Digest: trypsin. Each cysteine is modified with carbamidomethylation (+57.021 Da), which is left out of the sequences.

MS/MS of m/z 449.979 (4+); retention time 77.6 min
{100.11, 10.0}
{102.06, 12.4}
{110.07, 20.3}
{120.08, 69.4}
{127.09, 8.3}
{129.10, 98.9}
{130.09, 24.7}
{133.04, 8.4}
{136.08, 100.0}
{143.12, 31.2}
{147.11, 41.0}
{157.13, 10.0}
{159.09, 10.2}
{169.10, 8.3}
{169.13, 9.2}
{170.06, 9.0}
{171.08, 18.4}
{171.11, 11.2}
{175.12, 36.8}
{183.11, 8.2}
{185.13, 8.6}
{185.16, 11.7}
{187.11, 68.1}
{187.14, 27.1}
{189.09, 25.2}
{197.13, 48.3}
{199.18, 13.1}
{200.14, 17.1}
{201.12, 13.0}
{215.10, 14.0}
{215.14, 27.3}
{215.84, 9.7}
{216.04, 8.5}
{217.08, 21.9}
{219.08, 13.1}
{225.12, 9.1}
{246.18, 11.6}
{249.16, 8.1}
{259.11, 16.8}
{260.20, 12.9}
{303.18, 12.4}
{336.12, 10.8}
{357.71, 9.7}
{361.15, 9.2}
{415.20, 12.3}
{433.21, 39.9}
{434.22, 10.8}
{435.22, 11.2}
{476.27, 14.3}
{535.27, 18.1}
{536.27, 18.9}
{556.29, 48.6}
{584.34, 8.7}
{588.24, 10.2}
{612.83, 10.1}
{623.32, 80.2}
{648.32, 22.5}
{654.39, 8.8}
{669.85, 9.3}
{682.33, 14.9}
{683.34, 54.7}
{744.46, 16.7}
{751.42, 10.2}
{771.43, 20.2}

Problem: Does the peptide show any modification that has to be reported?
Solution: Modifications to report: none.

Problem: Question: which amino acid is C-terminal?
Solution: Arginine (R)

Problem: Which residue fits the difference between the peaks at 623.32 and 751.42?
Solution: It works out to 128.10, which fits lysine (K) (residue mass 128.09).

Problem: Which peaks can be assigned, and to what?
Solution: 102.06 [a(1)] | 110.07 [imm(H)] | 133.04 [imm(C(cam))] | 175.12 [y(1)] | 215.14 [a(2)] | 225.12 [b(2)-H2O] | 476.27 [y(8)++] | 556.29 [y(9)++] | 612.83 [y(10)++] | 623.32 [y(5)] | 669.85 [y(11)++] | 751.42 [y(6)]

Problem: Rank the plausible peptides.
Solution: ELSENICSLKPHVDR - almost certain, 99%

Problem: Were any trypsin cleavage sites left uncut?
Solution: No missed cleavages.

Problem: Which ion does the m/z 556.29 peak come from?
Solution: The peak at m/z 556.29 is assigned to y(9)++, which represents the last 9 residues (CSLKPHVDR), charge 2+.

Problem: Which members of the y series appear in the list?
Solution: y1, y5, y6, y8, y9, y10 and y11.